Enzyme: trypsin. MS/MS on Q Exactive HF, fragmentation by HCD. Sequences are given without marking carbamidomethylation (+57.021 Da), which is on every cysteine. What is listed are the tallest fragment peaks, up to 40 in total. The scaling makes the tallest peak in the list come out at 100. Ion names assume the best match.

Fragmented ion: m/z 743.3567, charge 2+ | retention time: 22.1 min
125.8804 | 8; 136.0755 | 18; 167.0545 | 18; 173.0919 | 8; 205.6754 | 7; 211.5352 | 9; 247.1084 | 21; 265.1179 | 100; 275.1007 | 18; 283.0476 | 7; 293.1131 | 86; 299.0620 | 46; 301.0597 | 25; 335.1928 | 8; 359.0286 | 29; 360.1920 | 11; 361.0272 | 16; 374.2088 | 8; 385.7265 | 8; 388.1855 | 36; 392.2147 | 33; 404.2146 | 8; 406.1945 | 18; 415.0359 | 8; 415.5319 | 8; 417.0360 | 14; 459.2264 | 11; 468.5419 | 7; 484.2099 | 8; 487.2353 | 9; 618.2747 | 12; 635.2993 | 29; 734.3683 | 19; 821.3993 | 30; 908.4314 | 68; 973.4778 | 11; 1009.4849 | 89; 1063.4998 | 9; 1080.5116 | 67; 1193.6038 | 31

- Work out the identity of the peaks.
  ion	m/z
y3+ +TSK	335.1928
y4+ +G	392.2147
y6+ +NE	635.2993
y7+ +V	734.3683
y8+ +S	821.3993
y9+ +S	908.4314
y10+ +T	1009.4849
y11+ +A	1080.5116
y12+ +L	1193.6038
b2+ +EY	293.1131
b3+ +L	406.1945
y6-NH3+	618.2747
y11-NH3+	1063.4998
b2-H2O+	275.1007
b3-H2O+	388.1855
b4-H2O+	459.2264
a2+	265.1179
internal-AT	173.0919
imm Y	136.0755

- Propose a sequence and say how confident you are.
  - EYLATSSVNEGTSK [99%]

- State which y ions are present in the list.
  y3, y4, y6, y7, y8, y9, y10, y11 and y12.

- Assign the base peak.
  The signal at m/z 265.1179 is annotated a2+: the first 2 residues (EY), charge 1+, minus CO.

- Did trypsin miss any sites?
  None were missed.

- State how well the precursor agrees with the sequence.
  Taking 743.3570 as the calculated m/z, the error equals -0.4 ppm.